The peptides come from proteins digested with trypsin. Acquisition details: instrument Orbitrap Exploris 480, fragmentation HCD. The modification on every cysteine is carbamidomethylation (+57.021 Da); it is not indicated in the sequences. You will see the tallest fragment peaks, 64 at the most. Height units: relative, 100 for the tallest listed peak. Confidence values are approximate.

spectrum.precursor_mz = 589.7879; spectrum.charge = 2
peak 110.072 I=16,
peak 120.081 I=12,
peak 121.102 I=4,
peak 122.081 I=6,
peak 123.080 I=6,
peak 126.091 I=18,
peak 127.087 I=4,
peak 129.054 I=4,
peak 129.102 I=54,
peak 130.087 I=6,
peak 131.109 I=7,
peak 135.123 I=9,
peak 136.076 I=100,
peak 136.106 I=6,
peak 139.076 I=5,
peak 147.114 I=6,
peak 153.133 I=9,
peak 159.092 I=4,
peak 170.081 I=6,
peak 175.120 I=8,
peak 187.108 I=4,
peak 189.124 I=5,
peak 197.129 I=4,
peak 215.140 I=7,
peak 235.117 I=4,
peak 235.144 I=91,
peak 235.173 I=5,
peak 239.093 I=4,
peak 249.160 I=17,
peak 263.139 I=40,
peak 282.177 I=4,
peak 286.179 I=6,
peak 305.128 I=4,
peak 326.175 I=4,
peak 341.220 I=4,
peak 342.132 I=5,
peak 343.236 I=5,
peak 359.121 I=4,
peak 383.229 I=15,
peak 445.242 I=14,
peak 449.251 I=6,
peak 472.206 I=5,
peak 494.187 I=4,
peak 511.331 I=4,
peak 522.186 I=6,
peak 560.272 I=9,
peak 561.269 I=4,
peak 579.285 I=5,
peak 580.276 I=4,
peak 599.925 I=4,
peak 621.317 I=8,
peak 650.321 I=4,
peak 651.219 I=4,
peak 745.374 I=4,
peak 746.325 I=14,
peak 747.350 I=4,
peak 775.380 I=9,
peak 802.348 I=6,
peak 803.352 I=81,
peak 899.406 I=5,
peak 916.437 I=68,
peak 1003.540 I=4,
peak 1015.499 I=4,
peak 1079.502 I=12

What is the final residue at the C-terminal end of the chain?
That is lysine (K).

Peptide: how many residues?
Length: 10 residues.

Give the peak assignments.
y1-H2O = 135.123 | Imm-Y = 136.076 | y1-NH3 = 136.106 | y1 = 153.133 | a2 = 235.144 | b2 = 263.139 | y2 = 282.177 | int. GGED = 359.121 | y3 = 445.242 | y4 = 560.272 | y6 = 746.325 | y7 = 803.352 | y8-NH3 = 899.406 | y8 = 916.437 | y9 = 1079.502

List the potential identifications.
VYIGGEDYEK[Label:13C(6)]
ID confidence: 99%

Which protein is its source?
Indolethylamine N-methyltransferase (Inmt, P40936), residues 5 to 14.

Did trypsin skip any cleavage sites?
No missed sites.

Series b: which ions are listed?
b2.

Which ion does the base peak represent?
The ion observed at m/z 136.076 is Imm-Y. It represents the immonium ion of tyrosine.